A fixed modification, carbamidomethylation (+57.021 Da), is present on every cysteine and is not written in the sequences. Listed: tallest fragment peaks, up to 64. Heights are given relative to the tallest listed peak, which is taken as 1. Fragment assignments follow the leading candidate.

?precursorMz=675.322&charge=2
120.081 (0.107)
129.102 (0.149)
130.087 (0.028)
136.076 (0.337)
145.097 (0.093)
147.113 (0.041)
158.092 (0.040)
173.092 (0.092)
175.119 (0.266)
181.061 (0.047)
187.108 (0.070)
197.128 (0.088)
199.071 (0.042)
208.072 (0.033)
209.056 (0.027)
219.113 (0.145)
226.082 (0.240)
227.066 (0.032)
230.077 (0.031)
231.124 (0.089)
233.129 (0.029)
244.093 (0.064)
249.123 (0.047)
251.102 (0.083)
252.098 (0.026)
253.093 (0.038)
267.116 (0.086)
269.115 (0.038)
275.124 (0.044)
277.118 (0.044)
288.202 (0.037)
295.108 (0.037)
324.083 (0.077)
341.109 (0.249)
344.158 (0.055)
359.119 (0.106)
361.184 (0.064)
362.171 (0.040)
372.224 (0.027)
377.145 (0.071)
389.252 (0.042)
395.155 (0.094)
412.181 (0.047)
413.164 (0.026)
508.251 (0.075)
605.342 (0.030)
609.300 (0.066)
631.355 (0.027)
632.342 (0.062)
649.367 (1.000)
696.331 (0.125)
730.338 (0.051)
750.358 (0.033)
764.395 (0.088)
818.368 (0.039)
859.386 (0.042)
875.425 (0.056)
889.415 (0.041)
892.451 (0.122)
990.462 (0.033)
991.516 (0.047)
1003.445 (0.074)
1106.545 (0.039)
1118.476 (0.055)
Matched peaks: 175.119 (y1); 288.202 (y2); 389.252 (y3); 649.367 (y5); 764.395 (y6); 892.451 (y7); 991.516 (y8); 1106.545 (y9); 244.093 (b2); 359.119 (b3); 158.092 (y1-17); 372.224 (y3-17); 631.355 (y5-18); 632.342 (y5-17); 875.425 (y7-17); 226.082 (b2-18); 227.066 (b2-17); 341.109 (b3-18); 230.077 (int. ND); 344.158 (int. PYT-18); 362.171 (int. PYT); 136.076 (immonium Y)
Assignment: ENDVQDPYTLR
Probability: 0.99
PTMs: none; Chemical formula: C57H88N16O22; Theoretical neutral mass: 1348.6259 Da; Explained intensity: 54%; Backbone bonds with an ion: 8 of 10; Source protein: Histidine ammonia-lyase (hutH, Q73Q56); Residues: 273-283; Neutral mass: 1348.629 Da; Order not shown by the fragments: E1-N2, P7-Y8

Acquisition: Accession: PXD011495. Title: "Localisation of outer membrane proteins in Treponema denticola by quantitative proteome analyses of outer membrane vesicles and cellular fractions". The sample under study is from Treponema denticola ATCC 35405. Recorded for this sample: strain: ATCC 35405. The proteins underwent trypsin digestion. Acquisition instrument: Q Exactive.